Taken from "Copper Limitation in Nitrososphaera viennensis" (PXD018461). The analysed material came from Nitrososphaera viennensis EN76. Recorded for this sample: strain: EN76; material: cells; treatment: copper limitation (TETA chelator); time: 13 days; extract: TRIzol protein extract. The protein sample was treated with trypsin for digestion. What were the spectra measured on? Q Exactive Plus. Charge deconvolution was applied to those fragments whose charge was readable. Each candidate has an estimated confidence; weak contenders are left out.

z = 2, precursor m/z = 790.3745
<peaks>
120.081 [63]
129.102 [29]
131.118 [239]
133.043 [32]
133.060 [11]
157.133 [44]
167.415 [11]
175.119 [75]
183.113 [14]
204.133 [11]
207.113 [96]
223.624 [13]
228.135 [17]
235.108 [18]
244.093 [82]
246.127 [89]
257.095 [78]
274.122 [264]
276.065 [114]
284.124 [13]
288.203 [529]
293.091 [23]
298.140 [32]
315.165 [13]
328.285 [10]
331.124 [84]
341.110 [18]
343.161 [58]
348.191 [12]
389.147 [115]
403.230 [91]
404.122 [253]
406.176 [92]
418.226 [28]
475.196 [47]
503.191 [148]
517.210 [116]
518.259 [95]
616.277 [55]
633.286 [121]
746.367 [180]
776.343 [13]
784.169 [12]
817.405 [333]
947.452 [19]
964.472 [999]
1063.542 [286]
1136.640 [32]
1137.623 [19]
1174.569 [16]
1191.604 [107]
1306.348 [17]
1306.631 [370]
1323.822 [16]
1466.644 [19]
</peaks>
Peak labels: 120.081 immonium F, 133.043 immonium C(cam), 175.119 y(1), 228.135 QV internal, 244.093 DQ internal, 246.127 a(2), 274.122 b(2), 276.065 C[Carbamidomethyl]D internal, 288.203 y(2), 343.161 DQV internal, 389.147 b(3), 403.230 y(3), 404.122 C[Carbamidomethyl]DQ internal, 503.191 C[Carbamidomethyl]DQV internal, 517.210 b(4), 518.259 y(4), 616.277 b(5), 633.286 y(5), 746.367 y(6), 817.405 y(7), 964.472 y(8), 1063.542 y(9), 1174.569 y(10)-NH3, 1191.604 y(10), 1306.631 y(11), 1466.644 y(12)
Peptide candidates:
* IC[Carbamidomethyl]DQVFALDDDIR [0.99]
Calculated monoisotopic mass: 1578.7348 Da | Backbone bonds with an ion: 12 of 12 | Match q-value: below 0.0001 | From protein: Roadblock/LAMTOR2 domain-containing protein (NVIE_023410, A0A060HN49) | Position in protein: 6-18 | Species: Nitrososphaera viennensis | Residues whose order the peaks leave open: none